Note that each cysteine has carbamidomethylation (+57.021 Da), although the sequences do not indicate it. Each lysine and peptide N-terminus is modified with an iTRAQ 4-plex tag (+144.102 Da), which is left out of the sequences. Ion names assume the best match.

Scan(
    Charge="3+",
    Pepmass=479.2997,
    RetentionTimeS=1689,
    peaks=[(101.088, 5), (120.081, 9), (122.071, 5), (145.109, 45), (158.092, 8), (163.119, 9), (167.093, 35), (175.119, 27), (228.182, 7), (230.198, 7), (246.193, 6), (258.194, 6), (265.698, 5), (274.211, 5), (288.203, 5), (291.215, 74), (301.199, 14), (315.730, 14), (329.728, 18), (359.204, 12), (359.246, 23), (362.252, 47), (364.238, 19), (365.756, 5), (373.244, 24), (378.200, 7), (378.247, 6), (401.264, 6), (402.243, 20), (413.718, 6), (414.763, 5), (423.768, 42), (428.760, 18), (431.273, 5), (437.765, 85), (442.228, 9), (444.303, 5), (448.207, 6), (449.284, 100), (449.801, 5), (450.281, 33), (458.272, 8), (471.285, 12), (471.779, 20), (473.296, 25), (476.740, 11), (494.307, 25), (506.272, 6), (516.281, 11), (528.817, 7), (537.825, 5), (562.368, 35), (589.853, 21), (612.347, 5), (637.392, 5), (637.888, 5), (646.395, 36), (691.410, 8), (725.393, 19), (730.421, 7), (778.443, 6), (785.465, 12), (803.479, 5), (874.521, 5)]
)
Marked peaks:
mz,ion
291.215,y1+
362.252,y2+
449.284,y3+
562.368,y4+
691.410,y5+
778.443,y6+
589.853,y8++
258.194,b1+
265.698,b2++
329.728,b3++
373.244,b4++
874.521,b5+
437.765,b5++
494.307,b6++
537.825,b7++
431.273,y3-H2O+
364.238,b4-H2O++
428.760,b5-H2O++
528.817,b7-H2O++
230.198,a1+
473.296,prec-H2O+++
401.264,internal-KQ
145.109,tag ion
Peptide call: IKQSELSAK
Probability correct: 99%
Formula: C55[13C]9H114N15[15N]3O18 | Calculated mass: 1434.8771 Da | Protein match: Apolipoprotein C-I (APOC1, P02654) | Protein positions: 55-63 | Protein's organism: Homo sapiens

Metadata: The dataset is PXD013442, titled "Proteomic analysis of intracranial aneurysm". The sample under study is from Homo sapiens. Experimental condition: material: brain vessel tissue; groups in itraq mix: control and three intracranial aneurysm subgroups (pooled). Proteins were cut into peptides with trypsin. The peptide ions were fragmented by HCD; the mass spectrometer was LTQ Orbitrap.